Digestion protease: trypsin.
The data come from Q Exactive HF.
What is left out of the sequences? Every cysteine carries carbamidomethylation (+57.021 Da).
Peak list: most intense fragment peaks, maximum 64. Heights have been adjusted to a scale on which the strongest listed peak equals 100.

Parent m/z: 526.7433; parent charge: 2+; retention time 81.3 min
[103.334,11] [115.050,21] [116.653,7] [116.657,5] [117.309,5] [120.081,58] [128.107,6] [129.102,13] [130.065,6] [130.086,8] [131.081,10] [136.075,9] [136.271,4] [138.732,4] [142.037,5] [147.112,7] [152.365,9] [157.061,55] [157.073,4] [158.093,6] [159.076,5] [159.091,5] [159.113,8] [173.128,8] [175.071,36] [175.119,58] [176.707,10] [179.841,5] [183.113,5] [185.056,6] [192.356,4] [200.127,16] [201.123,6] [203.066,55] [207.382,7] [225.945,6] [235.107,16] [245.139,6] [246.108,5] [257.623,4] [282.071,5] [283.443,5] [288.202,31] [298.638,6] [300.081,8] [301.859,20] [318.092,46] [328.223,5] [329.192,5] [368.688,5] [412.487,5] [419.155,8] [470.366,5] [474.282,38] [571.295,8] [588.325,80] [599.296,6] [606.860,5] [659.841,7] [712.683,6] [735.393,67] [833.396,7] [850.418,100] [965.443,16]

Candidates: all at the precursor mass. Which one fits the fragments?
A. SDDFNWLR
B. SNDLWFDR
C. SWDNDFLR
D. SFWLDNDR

The answer is A. Matching b and y ions: 9 for A, 3 for B, 3 for C and 3 for D.

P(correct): 99%
Assignments: {"175.12": "y1", "288.20": "y2", "474.28": "y3", "588.33": "y4", "735.39": "y5", "850.42": "y6", "965.44": "y7", "203.07": "b2", "318.09": "b3", "158.09": "y1-NH3", "571.30": "y4-NH3", "833.40": "y6-NH3", "185.06": "b2-H2O", "300.08": "b3-H2O", "175.07": "a2", "120.08": "imm(F)", "159.09": "imm(W)"}